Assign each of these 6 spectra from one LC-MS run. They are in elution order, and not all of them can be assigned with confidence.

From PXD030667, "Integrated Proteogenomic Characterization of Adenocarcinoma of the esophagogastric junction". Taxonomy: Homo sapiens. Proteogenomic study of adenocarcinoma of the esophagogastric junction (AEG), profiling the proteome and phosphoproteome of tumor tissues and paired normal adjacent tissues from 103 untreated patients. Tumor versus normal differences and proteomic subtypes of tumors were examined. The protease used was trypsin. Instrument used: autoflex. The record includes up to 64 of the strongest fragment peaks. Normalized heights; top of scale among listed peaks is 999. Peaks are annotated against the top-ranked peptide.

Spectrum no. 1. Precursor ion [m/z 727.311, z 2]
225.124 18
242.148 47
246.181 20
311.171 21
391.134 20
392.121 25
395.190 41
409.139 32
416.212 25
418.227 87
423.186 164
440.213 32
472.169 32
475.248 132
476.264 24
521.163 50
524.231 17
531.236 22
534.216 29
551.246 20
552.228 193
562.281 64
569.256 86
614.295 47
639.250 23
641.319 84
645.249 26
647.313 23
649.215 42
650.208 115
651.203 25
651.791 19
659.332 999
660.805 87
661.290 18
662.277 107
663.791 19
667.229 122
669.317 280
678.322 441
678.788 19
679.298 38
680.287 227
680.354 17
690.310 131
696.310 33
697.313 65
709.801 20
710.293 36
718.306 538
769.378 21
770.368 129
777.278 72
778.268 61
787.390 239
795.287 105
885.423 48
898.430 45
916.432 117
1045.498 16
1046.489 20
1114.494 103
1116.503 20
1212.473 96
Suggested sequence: no confident match

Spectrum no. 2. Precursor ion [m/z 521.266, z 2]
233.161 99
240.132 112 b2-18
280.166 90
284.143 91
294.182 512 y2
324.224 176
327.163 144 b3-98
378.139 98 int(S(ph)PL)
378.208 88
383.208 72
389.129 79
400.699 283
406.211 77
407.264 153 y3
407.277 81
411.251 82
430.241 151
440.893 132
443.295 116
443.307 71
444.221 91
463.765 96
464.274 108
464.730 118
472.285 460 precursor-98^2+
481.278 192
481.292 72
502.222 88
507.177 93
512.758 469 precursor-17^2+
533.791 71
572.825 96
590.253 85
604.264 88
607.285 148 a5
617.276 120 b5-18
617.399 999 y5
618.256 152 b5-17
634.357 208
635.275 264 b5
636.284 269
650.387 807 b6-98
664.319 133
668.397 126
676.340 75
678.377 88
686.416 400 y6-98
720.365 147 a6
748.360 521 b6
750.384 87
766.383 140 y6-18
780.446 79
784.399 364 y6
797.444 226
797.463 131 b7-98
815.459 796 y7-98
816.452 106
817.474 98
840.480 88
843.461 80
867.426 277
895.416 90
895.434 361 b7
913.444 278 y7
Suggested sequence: KES(ph)PLLFK
Confidence: very likely
Cleavages seen: 6 of 7

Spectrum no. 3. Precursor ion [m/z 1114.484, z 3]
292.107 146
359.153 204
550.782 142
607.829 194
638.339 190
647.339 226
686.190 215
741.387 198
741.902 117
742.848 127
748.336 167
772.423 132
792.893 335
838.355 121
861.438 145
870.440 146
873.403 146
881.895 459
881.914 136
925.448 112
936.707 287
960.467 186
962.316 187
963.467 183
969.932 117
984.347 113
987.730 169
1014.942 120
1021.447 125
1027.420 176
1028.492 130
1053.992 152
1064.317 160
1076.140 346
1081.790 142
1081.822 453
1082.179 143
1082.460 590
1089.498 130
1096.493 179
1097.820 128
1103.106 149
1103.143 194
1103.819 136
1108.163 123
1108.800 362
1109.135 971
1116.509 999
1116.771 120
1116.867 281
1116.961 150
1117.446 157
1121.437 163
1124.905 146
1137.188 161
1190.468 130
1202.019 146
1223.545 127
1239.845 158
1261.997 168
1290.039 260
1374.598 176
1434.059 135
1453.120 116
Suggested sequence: no peptide assigned

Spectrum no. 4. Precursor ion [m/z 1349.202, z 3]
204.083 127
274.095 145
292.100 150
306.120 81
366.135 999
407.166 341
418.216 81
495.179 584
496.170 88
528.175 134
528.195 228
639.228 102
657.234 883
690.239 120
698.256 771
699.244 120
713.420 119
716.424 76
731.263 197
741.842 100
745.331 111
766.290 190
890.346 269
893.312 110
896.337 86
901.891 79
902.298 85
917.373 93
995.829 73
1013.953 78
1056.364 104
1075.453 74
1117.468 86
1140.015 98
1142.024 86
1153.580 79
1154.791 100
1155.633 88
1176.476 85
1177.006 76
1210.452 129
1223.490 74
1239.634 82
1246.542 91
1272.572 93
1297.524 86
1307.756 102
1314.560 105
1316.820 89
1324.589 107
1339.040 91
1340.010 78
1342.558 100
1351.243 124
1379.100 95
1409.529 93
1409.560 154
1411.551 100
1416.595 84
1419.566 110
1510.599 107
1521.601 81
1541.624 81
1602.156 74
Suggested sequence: unknown

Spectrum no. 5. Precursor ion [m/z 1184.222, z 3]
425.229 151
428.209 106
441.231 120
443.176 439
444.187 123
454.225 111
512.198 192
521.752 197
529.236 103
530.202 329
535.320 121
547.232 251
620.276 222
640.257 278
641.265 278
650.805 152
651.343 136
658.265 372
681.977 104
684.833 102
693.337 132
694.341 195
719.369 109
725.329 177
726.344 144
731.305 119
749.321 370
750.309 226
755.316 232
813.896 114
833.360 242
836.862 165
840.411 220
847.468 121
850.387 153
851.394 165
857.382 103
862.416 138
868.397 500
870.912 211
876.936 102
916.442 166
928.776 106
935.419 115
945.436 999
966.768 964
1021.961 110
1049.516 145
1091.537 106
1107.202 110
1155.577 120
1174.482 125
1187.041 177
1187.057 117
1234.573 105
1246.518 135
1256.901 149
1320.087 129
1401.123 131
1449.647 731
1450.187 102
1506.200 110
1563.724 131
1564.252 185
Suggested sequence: none found

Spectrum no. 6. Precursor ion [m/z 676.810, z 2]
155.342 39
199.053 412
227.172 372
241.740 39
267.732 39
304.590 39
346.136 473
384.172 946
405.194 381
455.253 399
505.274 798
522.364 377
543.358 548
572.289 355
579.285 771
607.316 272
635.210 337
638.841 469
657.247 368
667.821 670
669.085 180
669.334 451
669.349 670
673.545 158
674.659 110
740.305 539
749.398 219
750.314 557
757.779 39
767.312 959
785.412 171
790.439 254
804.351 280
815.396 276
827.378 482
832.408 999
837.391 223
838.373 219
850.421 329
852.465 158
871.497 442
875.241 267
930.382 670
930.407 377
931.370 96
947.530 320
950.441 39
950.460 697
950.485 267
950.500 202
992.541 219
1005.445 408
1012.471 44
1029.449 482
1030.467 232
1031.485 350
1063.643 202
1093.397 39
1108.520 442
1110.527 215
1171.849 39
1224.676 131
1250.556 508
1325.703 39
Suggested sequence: not identified